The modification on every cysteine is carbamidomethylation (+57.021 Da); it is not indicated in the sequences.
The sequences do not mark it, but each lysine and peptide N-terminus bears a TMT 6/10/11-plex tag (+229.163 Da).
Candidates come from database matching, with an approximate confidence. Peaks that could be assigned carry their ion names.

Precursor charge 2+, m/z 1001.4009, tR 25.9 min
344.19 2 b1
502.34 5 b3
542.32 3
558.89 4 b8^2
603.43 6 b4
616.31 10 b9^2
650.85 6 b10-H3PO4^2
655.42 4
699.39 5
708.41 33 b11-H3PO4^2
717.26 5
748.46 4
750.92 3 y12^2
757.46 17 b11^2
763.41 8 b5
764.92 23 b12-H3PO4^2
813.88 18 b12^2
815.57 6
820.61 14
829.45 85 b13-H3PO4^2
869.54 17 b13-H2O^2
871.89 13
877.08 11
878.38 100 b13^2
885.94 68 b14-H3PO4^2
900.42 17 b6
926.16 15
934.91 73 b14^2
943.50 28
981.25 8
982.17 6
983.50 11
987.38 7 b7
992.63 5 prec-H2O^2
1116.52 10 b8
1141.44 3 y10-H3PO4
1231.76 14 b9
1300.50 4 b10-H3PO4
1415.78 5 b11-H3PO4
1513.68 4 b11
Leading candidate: NSATCHSEDS(ph)DLEID, 99%
Theoretical neutral mass: 2000.7873 Da
Precursor mass error: -0.0 ppm
Matched intensity: 80%
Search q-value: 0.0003
Protein's organism: Homo sapiens

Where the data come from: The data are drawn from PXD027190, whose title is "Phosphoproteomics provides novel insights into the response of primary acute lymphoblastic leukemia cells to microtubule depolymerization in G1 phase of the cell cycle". The sample comes from Homo sapiens. Sample details: strain: ALL-5 primary acute lymphoblastic leukemia cells; material: cells (G1 phase, elutriated); health: acute lymphoblastic leukemia; medium: Iscove's Modified Dulbecco's Medium with supplements; extract: phosphopeptide enriched (TiO2 and Fe-NTA). Protease used: trypsin. The instrument used was Orbitrap Fusion Lumos. Fragment m/z values are accurate only to about 0.5.